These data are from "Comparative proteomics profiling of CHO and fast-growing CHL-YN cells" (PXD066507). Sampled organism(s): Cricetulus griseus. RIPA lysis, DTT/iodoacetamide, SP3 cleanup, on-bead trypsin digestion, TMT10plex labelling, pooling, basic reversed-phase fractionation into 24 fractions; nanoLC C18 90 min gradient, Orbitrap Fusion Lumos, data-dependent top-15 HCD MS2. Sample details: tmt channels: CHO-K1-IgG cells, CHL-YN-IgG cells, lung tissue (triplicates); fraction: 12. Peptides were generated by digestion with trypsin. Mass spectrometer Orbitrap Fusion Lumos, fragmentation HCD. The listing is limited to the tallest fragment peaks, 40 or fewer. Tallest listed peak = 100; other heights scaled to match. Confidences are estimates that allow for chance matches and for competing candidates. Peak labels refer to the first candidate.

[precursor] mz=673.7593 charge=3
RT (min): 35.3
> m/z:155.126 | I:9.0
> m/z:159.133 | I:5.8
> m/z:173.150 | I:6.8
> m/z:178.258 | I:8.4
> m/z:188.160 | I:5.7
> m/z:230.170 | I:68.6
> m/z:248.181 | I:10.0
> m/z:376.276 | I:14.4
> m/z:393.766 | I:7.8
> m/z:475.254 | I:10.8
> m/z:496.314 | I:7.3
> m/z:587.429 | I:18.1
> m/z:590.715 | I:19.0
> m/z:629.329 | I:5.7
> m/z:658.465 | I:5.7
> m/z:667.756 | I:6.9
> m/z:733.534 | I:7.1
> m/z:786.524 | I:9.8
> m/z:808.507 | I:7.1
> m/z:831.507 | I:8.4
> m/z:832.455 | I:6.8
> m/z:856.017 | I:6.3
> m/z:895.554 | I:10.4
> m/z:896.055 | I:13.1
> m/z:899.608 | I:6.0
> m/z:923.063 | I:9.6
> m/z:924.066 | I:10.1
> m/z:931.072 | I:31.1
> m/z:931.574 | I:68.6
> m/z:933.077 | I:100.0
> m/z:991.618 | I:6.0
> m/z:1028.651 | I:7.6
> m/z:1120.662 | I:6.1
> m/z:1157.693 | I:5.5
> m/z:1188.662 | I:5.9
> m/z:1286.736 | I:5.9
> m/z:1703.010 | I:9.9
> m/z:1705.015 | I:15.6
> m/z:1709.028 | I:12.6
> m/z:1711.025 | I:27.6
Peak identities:
whole tag	230.170
y1	376.276
b3(2+)	393.766
y4(2+)	496.314
b1	587.429
b2	658.465
parent-H2O(3+)	667.756
y2	733.534
b3	786.524
b4	899.608
y4	991.618
b5	1028.651
y5	1120.662
b6	1157.693
b7	1286.736
Shortlist:
1. [TMT6plex]-K[TMT6plex]AQIEEEK[TMT6plex]K[TMT6plex], 99%
Mods: a TMT 6/10/11-plex tag on the N-terminus, a TMT 6/10/11-plex tag on K1, a TMT 6/10/11-plex tag on K8 and a TMT 6/10/11-plex tag on K9 | Elemental formula: C79[13C]16H163N17[15N]4O25 | Monoisotopic mass: 2018.2547 Da | Precursor error: +0.7 ppm | Bond coverage: 8 of 8 | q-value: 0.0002